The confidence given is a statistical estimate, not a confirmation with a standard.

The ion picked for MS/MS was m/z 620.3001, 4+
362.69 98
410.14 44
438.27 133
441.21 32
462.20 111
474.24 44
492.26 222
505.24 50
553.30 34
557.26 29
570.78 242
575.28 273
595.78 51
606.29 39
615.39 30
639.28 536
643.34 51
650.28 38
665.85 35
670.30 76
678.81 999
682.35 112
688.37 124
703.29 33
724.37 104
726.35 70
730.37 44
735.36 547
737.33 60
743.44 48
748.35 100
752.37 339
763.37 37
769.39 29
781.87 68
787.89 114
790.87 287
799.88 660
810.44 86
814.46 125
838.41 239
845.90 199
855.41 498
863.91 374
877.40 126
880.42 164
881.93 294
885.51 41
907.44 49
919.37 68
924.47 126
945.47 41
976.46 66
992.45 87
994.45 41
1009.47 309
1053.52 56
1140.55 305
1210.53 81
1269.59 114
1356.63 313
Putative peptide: KTFDM(ox)IQEISESENKEDYKK [99%]
Mods: oxidation on M5; Formula: C106H168N26O40S; Theoretical neutral mass: 2477.1632 Da; Explained intensity: 74%; Cleavages seen: 13 of 19; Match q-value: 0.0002; Order not shown by the fragments: K1-M5, Y18-K20
Ions assigned: 678.81 [y11^2], 799.88 [y13^2], 735.36 [y12^2], 639.28 [b5], 855.41 [y14-NH3^2], 863.91 [y14^2], 752.37 [b6], 1356.63 [y11], 1009.47 [b8], 1140.55 [y9], 790.87 [y13-H2O^2], 575.28 [b5-CH4SO], 570.78 [y9^2], 880.42 [b7], 438.27 [y3], 924.47 [y7], 688.37 [b6-CH4SO], 1269.59 [y10], 682.35 [y5], 724.37 [a6], 992.45 [b8-NH3], 810.44 [y6], 670.30 [y11-NH3^2], 726.35 [y12-H2O^2], 1053.52 [y8], 505.24 [b8^2], 907.44 [y7-NH3], 410.14 [int FDM(ox)], 474.24 [b4-H2O], 945.47 [b8-CH4SO], 553.30 [y4]
Apparently also in the isolation window: KSQDFAAEVAAQTAAKPK, charge 3, m/z 621.00; its peaks: 606.29 [b5], 743.44 [y7], 877.40 [b8], 885.51 [y9]

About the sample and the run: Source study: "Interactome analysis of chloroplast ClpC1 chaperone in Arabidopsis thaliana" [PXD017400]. Sample origin: Arabidopsis thaliana. Sample conditions: material: rosette leaf, StrepTactin affinity eluate. Digestion: trypsin. Recorded on Q Exactive.